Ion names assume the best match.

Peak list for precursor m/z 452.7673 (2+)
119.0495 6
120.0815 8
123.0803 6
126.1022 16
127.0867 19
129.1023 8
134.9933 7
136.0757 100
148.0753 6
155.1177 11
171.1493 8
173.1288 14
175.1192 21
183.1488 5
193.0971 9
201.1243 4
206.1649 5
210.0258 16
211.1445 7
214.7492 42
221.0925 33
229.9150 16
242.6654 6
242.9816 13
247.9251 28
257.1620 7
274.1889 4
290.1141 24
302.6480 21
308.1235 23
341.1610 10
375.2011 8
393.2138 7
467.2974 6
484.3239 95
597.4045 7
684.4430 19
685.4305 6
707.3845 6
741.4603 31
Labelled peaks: 136.0757 immonium Y, 484.3239 y4, 221.0925 b2, 741.4603 y7, 290.1141 b3-H2O, 308.1235 b3, 175.1192 y1, 684.4430 y6, 173.1288 internal-SI-CO, 193.0971 a2, 257.1620 y2-NH3, 597.4045 y5, 211.1445 internal-IP, 467.2974 y4-NH3, 242.6654 y4^2+, 183.1488 internal-IP-CO, 201.1243 internal-SI, 274.1889 y2
Suggested sequence: YGSIPIVR [very strong, 99%]
PTMs: none; Elemental formula: C42H69N11O11; Theoretical neutral mass: 903.5178 Da; Backbone bonds with an ion: 6 of 7; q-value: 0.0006; Organism: Brachypodium distachyon; Neutral mass: 903.520 Da

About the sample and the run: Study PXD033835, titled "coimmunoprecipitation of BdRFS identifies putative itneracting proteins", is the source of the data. The sample derives from Brachypodium distachyon. Conditions of this sample: material: leaf; health: healthy; extract: co-immunoprecipitation eluate, in-gel trypsin digest. The proteins were cleaved with trypsin. The measurements used Q Exactive HF as the mass spectrometer and HCD for fragmentation.